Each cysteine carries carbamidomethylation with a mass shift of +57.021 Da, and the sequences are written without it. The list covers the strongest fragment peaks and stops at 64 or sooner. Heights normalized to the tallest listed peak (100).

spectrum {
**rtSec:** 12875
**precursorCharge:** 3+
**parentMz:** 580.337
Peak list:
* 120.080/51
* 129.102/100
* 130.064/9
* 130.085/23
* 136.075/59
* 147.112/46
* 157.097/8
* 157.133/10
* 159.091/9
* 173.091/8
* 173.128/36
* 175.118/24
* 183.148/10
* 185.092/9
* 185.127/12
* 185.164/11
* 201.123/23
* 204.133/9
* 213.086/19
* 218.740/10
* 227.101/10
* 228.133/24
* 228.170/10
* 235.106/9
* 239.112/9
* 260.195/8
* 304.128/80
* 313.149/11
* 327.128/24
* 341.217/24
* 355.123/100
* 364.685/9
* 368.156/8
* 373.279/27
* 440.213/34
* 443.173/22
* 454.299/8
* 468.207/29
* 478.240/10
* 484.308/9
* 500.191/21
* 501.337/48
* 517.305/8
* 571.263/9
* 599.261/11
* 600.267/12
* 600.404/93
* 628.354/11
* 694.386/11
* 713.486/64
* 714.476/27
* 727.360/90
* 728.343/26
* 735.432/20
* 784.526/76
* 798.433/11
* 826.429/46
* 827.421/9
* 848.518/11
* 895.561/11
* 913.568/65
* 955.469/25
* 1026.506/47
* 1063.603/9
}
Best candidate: KVPESEGVEALVQLIK
Probability correct: 0.99
Mods: none | Explained intensity: 55% | Neutral mass: 1737.989 Da | Stretches of unproven order: K1-V2, P3-G7
Matched peaks:
129.102 → y1-H2O
130.085 → y1-NH3
147.112 → y1
157.097 → int GV
157.133 → int AL-CO
185.127 → int AL
227.101 → int PE
228.133 → int VQ
228.170 → b2
260.195 → y2
341.217 → int LVQ
373.279 → y3
443.173 → int PESE
454.299 → int LVQL
478.240 → b9++
484.308 → y4-NH3
501.337 → y4
599.261 → int PESEGV
600.404 → y5
713.486 → y6
727.360 → b7
784.526 → y7
798.433 → a8
826.429 → b8
895.561 → y8-H2O
913.568 → y8
955.469 → b9
1026.506 → b10

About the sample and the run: Experimental condition: organism: Synechococcus; treatment: cyanophage infection. Digested with trypsin. The instrument in this experiment was Q Exactive; ions were fragmented by HCD.